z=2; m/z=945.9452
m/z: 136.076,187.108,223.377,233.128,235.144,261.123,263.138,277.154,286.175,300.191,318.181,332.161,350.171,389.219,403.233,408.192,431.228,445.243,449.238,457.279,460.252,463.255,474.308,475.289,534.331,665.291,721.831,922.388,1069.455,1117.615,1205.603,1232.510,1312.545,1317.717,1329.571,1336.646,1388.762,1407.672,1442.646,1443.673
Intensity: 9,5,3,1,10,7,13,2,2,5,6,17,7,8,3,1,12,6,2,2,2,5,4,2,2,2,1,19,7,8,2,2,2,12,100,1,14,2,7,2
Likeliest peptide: YVSVLPYFPVC[Carbamidomethyl]SSC[Carbamidomethyl]GR
Certainty: probable, 90%
PTMs: carbamidomethylation on C11 and carbamidomethylation on C14
Molecular formula: C85H127N21O24S2
Calculated mass: 1889.8804 Da
Precursor error: -2.4 ppm
Explained intensity: 73%
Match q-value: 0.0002
Source protein: Lysine--tRNA ligase (lysS, A0A060HGF0)
Protein positions: 184-199
Protein's organism: Nitrososphaera viennensis
Marked peaks: immonium Y (136.076), int VS (187.108), int PY-CO (233.128), a2+ (235.144), int PY (261.123), b2+ (263.138), int VSV (286.175), int SVL (300.191), b3-H2O+ (332.161), b3+ (350.171), int PYF (408.192), b4-H2O+ (431.228), b4+ (449.238), y11++ (665.291), y12++ (721.831), y8+ (922.388), y9+ (1069.455), y10+ (1232.510), y11-NH3+ (1312.545), y11+ (1329.571), y12+ (1442.646)

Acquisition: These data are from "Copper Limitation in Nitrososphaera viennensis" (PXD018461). Derived from Nitrososphaera viennensis EN76. Biomass filtered, bead-beating lysis, TRIzol protein extraction, methanol/acetone wash, in-solution Lys-C/trypsin digestion, desalting; 0.5 µg peptides on EASY-Spray C18, label-free DDA HCD on Q Exactive Plus. Recorded for this sample: strain: EN76; material: cells; treatment: copper limitation (TETA chelator); time: 13 days; extract: TRIzol protein extract. Proteolysis was carried out with trypsin. For these measurements the instrument was Q Exactive Plus. Fragments with a clear isotope pattern were recalculated as singly charged ions.